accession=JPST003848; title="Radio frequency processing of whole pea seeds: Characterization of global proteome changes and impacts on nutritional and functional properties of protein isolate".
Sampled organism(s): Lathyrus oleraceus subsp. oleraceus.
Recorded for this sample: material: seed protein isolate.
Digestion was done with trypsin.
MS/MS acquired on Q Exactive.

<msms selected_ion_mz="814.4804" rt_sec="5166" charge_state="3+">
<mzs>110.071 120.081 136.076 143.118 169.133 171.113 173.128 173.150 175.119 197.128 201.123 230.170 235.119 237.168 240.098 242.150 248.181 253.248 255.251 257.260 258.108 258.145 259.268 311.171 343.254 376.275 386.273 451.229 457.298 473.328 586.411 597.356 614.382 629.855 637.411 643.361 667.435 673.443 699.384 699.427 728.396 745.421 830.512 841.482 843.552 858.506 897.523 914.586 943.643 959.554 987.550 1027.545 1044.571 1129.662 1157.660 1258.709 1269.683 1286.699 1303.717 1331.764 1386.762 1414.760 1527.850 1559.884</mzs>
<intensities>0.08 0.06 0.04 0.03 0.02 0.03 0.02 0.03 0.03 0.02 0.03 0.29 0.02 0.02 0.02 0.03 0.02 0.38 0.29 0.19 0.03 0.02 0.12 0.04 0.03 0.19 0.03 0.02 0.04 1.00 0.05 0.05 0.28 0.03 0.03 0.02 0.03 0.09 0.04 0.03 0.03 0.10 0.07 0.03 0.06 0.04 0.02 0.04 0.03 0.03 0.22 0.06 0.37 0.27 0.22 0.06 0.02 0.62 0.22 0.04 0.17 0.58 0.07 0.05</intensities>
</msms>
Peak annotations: 376.275 y1; 473.328 y2; 237.168 y2++; 586.411 y3; 673.443 y4; 843.552 y6; 914.586 y7; 699.427 y11++; 386.273 b1; 614.382 b3; 745.421 b4; 858.506 b5; 987.550 b6; 1044.571 b7; 1157.660 b8; 1286.699 b9; 1414.760 b10; 1527.850 b11; 597.356 b3-NH3; 728.396 b4-NH3; 841.482 b5-NH3; 1027.545 b7-NH3; 1269.683 b9-NH3; 830.512 a5; 959.554 a6; 1129.662 a8; 1258.709 a9; 1386.762 a10; 143.118 internal GL-CO; 171.113 internal GL; 173.128 internal LS-CO; 201.123 internal LS; 240.098 internal EQ-H2O; 242.150 internal QI; 258.108 internal EQ; 258.145 internal GLS; 230.170 whole tag
Rank 1: [TMT6plex]-RIDMIEGLEQIAGLSIPK[TMT6plex] - 99%
Mass error: +2.6 ppm; Backbone bonds with an ion: 15 of 17; From protein: Lysine--tRNA ligase (KIW84_014071, A0A9D5GYN3); Location: 413-430; Taxon: Pisum sativum; Measured neutral mass: 2440.419 Da